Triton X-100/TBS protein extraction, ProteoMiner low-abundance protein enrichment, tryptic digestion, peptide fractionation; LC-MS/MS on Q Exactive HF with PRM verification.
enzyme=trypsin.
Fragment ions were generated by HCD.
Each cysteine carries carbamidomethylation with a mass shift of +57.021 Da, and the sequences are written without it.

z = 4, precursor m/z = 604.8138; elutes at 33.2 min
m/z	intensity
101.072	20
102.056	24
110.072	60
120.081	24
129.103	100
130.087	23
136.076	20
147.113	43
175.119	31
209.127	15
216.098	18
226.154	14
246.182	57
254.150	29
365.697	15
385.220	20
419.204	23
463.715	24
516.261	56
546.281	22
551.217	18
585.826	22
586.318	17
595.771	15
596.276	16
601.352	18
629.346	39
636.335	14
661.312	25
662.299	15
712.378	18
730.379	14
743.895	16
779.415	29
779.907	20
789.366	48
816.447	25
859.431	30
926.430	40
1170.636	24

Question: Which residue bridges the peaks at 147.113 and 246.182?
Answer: The distance between the peaks is 99.069, which fits the residue mass of valine (V), 99.068.

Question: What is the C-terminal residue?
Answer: K, that is, lysine.

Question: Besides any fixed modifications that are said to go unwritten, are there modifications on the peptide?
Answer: No, none.

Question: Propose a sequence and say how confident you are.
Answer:
#1 IRDMITEASQTPKEPTKEDVK	99%

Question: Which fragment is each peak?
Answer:
m/z 101.072: immonium Q
m/z 102.056: immonium E
m/z 129.103: y1-H2O
m/z 130.087: y1-NH3
m/z 147.113: y1
m/z 216.098: internal SQ
m/z 226.154: internal PK
m/z 246.182: y2
m/z 365.697: b6 2+
m/z 385.220: b3
m/z 516.261: b4
m/z 585.826: y10 2+
m/z 601.352: a5
m/z 629.346: b5
m/z 636.335: y11 2+
m/z 712.378: b6-H2O
m/z 730.379: b6
m/z 743.895: y13 2+
m/z 779.415: y14 2+
m/z 816.447: y7
m/z 859.431: b7
m/z 1170.636: y10

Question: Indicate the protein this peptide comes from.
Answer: Large ribosomal subunit protein mL62 (MRPL58, Q14197), residues 154 to 174.